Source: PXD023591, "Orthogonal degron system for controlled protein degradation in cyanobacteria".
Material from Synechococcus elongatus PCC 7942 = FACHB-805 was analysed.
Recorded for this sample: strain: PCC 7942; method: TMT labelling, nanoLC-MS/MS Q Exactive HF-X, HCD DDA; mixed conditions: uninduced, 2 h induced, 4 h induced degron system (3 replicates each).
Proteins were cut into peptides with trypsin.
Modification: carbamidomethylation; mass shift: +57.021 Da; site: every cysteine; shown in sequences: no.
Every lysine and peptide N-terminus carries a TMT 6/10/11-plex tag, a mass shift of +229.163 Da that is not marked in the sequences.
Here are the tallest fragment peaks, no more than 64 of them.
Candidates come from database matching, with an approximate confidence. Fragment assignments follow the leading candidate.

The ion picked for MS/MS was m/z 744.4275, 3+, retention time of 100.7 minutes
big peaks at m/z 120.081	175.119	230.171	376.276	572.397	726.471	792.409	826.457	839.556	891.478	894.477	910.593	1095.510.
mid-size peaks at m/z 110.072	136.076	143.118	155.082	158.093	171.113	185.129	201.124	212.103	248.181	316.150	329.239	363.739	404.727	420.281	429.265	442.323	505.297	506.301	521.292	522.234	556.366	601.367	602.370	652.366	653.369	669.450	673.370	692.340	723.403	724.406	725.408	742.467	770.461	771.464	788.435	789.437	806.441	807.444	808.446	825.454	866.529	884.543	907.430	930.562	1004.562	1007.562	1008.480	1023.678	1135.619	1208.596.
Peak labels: y1 +R = 175.12, y4 +MTD = 522.23, y6 +GI = 692.34, y8 +SQ = 907.43, y9 +T = 1008.48, y10 +S = 1095.51, y11 +I = 1208.60, b1 +V = 329.24, b2 +L = 442.32, b4 +GG = 556.37, b5 +I = 669.45, b6 +G = 726.47, b7 +I = 839.56, b8 +A = 910.59, b9 +I = 1023.68, y1-NH3 = 158.09, whole tag = 230.17
Putative peptide: VLGGIGIAIISTSQGIMTDR, probability 0.99
PTMs: only the fixed ones | Chemical formula: C94[13C]4H172N25[15N]O30S | Matched intensity: 34% | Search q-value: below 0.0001 | Source protein: Small ribosomal subunit protein uS8 (rpsH, Q31L20) | Measured neutral mass: 2230.261 Da